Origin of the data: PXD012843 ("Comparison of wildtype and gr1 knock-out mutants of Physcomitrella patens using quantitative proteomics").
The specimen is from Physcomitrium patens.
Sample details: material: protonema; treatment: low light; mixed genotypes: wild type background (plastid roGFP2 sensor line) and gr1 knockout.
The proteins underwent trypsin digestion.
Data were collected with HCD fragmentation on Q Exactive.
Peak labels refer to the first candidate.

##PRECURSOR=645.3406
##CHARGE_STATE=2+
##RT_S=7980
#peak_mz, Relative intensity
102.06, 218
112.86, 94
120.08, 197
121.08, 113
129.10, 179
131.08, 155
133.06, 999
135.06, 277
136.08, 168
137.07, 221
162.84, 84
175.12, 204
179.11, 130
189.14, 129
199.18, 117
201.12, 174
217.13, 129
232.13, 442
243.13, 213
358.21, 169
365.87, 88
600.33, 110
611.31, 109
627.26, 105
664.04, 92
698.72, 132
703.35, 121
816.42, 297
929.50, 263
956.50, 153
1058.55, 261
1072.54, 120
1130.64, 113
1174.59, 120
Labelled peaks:
y1 +N	133.06
y2 +V	232.13
b7	703.35
b8 +I	816.42
b9 +L	929.50
b10 +E	1058.55
a2	131.08
internal-LE	243.13
internal-PFI	358.21
internal-PFILE	600.33
immonium E	102.06
immonium F	120.08
Ranking: {"ASDGKPFILEVN": "85%"}
Calculated monoisotopic mass: 1288.6663 Da; Explained intensity: 53%; Backbone bonds with an ion: 5 of 11; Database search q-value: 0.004; Observed mass: 1288.667 Da; Specificity: one end was not made by the enzyme; Residues the ladder does not order: A1-F7